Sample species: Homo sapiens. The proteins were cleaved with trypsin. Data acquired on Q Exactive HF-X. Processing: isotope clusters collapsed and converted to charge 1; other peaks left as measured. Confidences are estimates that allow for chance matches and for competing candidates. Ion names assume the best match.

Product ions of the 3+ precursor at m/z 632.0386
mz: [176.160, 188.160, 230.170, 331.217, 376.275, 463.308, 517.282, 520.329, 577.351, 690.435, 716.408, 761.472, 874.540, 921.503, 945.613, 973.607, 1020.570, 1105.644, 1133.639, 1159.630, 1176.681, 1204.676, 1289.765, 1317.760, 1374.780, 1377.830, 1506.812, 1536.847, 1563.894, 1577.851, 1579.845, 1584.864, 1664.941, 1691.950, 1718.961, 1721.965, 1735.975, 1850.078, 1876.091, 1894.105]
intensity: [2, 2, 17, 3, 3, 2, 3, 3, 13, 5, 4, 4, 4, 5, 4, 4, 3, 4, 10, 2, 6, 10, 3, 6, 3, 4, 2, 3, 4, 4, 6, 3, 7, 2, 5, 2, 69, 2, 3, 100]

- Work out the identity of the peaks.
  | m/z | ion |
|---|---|
| 376.275 | y(1) +K(+229.16) |
| 463.308 | y(2) +S |
| 520.329 | y(3) +G |
| 577.351 | y(4) +G |
| 690.435 | y(5) +L |
| 761.472 | y(6) +A |
| 921.503 | y(7) +C(+57.02) |
| 1020.570 | y(8) +V |
| 1377.830 | y(9) +K(+229.16) |
| 1563.894 | y(11) +GE |
| 331.217 | b(1) +(+229.16)-T |
| 517.282 | b(3) +GE |
| 874.540 | b(4) +K(+229.16) |
| 973.607 | b(5) +V |
| 1133.639 | b(6) +C(+57.02) |
| 1204.676 | b(7) +A |
| 1317.760 | b(8) +L |
| 1374.780 | b(9) +G |
| 716.408 | b(10)++ +G |
| 945.613 | a(5) |
| 1105.644 | a(6) |
| 1176.681 | a(7) |
| 1289.765 | a(8) |
| 1894.105 | precursor |
| 230.170 | tag ion |

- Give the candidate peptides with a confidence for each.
  (+229.16)-TGEK(+229.16)VC(+57.02)ALGGSK(+229.16)
ID confidence: 0.99
Alternative assignments: nothing close

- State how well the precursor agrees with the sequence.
  The deviation from the calculated m/z of 632.0393 is -1.2 ppm.

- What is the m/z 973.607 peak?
  Identity of m/z 973.607: b(5) - the first 5 residues (TGEKV), charge 1+.

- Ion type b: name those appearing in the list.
  b1, b3, b4, b5, b6, b7, b8, b9 and b10.

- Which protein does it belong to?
  WD repeat-containing protein 1 (WDR1, O75083), residues 220 to 231.